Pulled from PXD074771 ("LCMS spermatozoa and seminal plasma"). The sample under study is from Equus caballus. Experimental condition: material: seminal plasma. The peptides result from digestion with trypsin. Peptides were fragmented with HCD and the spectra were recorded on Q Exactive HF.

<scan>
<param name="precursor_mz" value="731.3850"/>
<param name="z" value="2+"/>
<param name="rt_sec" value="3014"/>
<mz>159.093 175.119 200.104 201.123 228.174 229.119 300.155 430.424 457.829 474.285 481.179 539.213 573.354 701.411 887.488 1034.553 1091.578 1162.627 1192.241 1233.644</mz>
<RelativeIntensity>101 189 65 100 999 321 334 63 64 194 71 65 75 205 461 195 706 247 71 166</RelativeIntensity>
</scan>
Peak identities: 175.119 = y1+; 474.285 = y3+; 573.354 = y4+; 701.411 = y5+; 887.488 = y6+; 1034.553 = y7+; 1091.578 = y8+; 1162.627 = y9+; 1233.644 = y10+; 229.119 = b2+; 300.155 = b3+; 201.123 = a2+; 200.104 = int AAG; 159.093 = immonium W
ID: LDAAGFWQVWLR [firm, 99%]
PTMs: none
Calculated mass: 1460.7565 Da
Intensity explained: 72%
Cleavages seen: 9 of 11
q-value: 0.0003
Protein match: Secretagogin (SCGN, F6VXU6)
Location: 12-23
Organism: Equus caballus
Observed mass: 1460.755 Da